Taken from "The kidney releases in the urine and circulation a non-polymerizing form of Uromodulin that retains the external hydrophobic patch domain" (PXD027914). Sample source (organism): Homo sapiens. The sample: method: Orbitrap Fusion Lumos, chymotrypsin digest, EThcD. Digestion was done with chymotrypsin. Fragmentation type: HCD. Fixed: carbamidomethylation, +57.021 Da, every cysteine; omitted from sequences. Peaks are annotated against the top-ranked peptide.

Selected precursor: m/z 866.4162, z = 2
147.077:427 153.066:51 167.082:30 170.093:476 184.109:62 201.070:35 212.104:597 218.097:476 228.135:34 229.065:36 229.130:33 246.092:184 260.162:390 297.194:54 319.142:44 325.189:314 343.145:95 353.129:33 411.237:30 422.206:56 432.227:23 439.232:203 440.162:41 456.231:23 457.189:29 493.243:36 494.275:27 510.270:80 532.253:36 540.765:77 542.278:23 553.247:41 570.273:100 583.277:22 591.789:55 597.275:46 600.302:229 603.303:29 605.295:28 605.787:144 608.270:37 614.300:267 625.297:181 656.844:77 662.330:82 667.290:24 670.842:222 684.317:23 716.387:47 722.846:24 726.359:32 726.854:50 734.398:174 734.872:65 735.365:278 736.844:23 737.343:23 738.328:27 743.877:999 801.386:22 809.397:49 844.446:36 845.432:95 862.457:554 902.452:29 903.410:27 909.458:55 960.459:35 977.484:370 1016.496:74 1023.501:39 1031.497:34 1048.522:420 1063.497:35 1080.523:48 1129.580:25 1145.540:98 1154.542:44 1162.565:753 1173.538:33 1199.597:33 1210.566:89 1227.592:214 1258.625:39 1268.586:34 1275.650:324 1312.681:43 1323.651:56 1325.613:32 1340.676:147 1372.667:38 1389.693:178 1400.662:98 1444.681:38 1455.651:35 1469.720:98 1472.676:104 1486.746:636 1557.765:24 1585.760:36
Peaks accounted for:
ion	m/z
y1	147.077
y2	260.162
y6	734.398
y7	862.457
y8	977.484
y9	1048.522
y10	1162.565
y11	1275.650
y12	1389.693
y13	1486.746
y13^2	743.877
y14^2	809.397
b2	246.092
b3	343.145
b4	457.189
b5	570.273
b6	684.317
b10	1154.542
b11	1268.586
b12	1325.613
b13	1472.676
b13^2	736.844
b14	1585.760
y7-17	845.432
y8-17	960.459
y9-17	1031.497
y10-17	1145.540
y11-17	1258.625
y12-17	1372.667
y13-17	1469.720
y13-18^2	734.872
y13-17^2	735.365
b2-17	229.065
b4-17	440.162
b5-17	553.247
b6-17	667.290
b7-18	737.343
b7-17	738.328
b13-17	1455.651
a2	218.097
a5	542.278
a13	1444.681
a14	1557.765
internal PN-28	184.109
internal PN	212.104
internal NL	228.135
internal NGF	319.142
internal PNL	325.189
internal NGFI	432.227
internal PNLN	439.232
internal MPNL	456.231
internal PNLNA	510.270
internal PNLNAD	625.297
Candidate: NMPNLNADQRNGFIQ
Reliability: 99%
Modifications: none
Monoisotopic mass: 1730.8159 Da
Precursor mass error: +1.2 ppm
Backbone bonds with an ion: 14 of 14
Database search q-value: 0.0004
Source protein: Immunoglobulin G-binding protein A (spa, P38507)
Species: Staphylococcus aureus
Order not shown by the fragments: none